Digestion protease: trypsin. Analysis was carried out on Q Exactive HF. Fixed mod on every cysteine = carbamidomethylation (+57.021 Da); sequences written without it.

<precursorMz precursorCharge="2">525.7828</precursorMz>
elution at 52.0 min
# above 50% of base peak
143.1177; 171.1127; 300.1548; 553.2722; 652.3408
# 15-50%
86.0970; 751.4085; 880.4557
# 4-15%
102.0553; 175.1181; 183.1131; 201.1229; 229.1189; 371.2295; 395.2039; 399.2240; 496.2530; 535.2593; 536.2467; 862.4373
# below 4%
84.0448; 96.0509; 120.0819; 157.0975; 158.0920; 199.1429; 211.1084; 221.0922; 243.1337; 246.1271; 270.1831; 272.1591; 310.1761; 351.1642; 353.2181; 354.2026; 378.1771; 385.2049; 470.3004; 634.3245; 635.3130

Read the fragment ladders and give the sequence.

With a charge of 2+, the precursor at m/z 525.7828 amounts to 1049.551 Da as a neutral molecule.

Starting from water plus a proton (19.018), the y series reads from the C-terminus:
y1 175.1181: +156.1003 = R
y3 395.2039: +220.0858 = a gap consistent with G + Y
y4 496.2530: +101.0491 = T
y5 553.2722: +57.0192 = G
y6 652.3408: +99.0686 = V
y7 751.4085: +99.0677 = V
y8 880.4557: +129.0472 = E
The whole peptide (MH+) lies 170.10 above the last y ion, matching a gap consistent with A + V, or G + L/I

From the N-terminus, the b series, with one proton (1.007) as its origin:
b2 171.1127: +170.1054 = a gap consistent with A + V, or G + L/I
b3 300.1548: +129.0421 = E
b4 399.2240: +99.0692 = V

Result: <gap 170.1054>EVVGT<gap 220.0858>R, incomplete where a mass is shown.

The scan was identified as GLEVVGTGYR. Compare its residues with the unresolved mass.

GL weighs 170.106, for the gap of 170.1054.
GY weighs 220.085, for the gap of 220.0858.
Peptide mass: 1049.551 Da (calculated).

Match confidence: near certain
Peak annotations:
84.0448 → Imm-E-H2O
86.0970 → Imm-L/I
102.0553 → Imm-E
143.1177 → a2+
157.0975 → internal VG
158.0920 → y1-NH3+
171.1127 → b2+
175.1181 → y1+
199.1429 → internal VV
201.1229 → internal EV-CO
211.1084 → internal EV-H2O
221.0922 → internal GY
229.1189 → internal EV
243.1337 → internal LE
272.1591 → a3+
300.1548 → b3+
371.2295 → a4+
378.1771 → y3-NH3+
385.2049 → internal EVVG
395.2039 → y3+
399.2240 → b4+
496.2530 → y4+
535.2593 → y5-H2O+
536.2467 → y5-NH3+
553.2722 → y5+
634.3245 → y6-H2O+
635.3130 → y6-NH3+
652.3408 → y6+
751.4085 → y7+
862.4373 → y8-H2O+
880.4557 → y8+